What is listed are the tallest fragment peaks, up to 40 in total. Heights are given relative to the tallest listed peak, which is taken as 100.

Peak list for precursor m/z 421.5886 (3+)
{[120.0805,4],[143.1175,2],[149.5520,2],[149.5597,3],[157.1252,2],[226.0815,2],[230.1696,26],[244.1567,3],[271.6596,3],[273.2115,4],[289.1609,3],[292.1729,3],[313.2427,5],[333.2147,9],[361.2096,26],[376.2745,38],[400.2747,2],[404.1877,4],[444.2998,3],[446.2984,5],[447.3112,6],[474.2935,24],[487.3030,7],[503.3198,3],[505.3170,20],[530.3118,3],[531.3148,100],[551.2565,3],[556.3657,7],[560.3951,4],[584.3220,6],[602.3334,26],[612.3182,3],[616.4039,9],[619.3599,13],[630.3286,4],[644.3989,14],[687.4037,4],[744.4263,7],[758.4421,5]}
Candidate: (tmt)-MLGLNEK(tmt) (almost certain)
PTMs: a TMT 6/10/11-plex tag on the N-terminus and a TMT 6/10/11-plex tag on K7 | Calculated monoisotopic mass: 1261.7470 Da | Precursor error: -2.4 ppm | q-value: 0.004 | From protein: 2-methylcitrate dehydratase-like protein (CTHT_0013170, G0S1D1) | Residues: 259-265 | Protein's organism: Chaetomium thermophilum | Stretches of unproven order: none
Peak assignments: 531.3148 [b3], 376.2745 [y1], 602.3334 [y3-NH3], 230.1696 [cleaved tag], 361.2096 [b1], 474.2935 [b2], 505.3170 [y2], 644.3989 [b4], 619.3599 [y3], 616.4039 [a4], 333.2147 [a1], 487.3030 [y2-H2O], 446.2984 [a2], 758.4421 [b5], 503.3198 [a3], 244.1567 [y2-H2O++]

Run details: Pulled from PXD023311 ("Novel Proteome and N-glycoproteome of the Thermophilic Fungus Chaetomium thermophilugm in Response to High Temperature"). Species: Thermochaetoides thermophila. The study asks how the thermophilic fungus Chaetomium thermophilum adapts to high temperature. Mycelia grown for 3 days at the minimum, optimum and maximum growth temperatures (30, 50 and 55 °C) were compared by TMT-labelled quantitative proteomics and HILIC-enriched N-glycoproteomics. Protein digestion was performed with trypsin. MS/MS on Q Exactive Plus, fragmentation by HCD.